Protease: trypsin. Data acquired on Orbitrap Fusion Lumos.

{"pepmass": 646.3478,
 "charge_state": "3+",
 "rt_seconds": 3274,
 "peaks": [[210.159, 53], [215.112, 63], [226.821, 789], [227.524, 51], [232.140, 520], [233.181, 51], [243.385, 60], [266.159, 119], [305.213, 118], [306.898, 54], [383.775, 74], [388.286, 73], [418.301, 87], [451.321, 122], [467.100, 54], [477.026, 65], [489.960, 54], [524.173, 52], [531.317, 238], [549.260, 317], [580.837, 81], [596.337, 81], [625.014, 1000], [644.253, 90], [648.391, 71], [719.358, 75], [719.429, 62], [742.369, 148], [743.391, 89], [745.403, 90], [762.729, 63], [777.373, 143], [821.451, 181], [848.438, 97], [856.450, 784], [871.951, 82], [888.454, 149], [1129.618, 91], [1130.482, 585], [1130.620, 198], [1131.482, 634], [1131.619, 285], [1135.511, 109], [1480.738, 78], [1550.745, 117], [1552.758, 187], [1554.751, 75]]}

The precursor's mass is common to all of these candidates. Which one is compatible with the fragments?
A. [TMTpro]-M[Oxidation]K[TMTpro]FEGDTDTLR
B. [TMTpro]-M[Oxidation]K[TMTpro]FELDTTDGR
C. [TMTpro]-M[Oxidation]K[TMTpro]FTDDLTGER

[TMTpro]-M[Oxidation]K[TMTpro]FELDTTDGR, listed as B.

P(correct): 99%
Assignments:
y2-NH3	215.112
y2	232.140
tag ion	305.213
y5	549.260
b4²⁺	580.837
precursor-CH4SO³⁺	625.014
y10²⁺	743.391
b7²⁺	745.403
y7	777.373